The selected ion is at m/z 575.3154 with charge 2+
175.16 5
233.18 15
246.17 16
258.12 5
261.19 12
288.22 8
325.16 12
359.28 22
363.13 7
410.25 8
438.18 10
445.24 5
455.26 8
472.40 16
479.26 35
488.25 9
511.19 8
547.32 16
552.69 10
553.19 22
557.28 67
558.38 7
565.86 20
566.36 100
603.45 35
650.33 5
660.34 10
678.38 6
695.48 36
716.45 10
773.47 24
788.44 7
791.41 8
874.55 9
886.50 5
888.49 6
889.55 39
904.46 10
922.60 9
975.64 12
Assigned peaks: {"246.17": "y_2", "359.28": "y_3", "472.40": "y_4", "603.45": "y_5", "716.45": "y_6", "773.47": "y_7", "874.55": "y_8", "975.64": "y_9", "488.25": "y_9++", "547.32": "b_6", "678.38": "b_7", "791.41": "b_8", "904.46": "b_9", "455.26": "y_4-NH3", "258.12": "b_3-H2O", "660.34": "b_7-H2O", "886.50": "b_9-H2O", "650.33": "a_7", "566.36": "parent-H2O++"}
Suggested sequence: SSTTGIMLLAR
How sure: 99%
Mods: none
Formula: C48H88N14O16S
Calculated mass: 1148.6223 Da
Precursor mass error: -5.3 ppm
Matched intensity: 49%
Cleavages seen: 8 of 10
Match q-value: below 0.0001
Residues the ladder does not order: A10-R11

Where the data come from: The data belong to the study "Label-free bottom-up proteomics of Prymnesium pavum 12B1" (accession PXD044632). Species of origin: Prymnesium parvum. Sample details: strain: 12B1; material: lyophilized cell pellet; extract: tryptic peptides (urea/SDS lysate). Digestion was done with trypsin. The mass spectrometer used was Orbitrap Fusion, with CID as the fragmentation method. Fragments were measured at unit resolution, so match them within 0.5 m/z.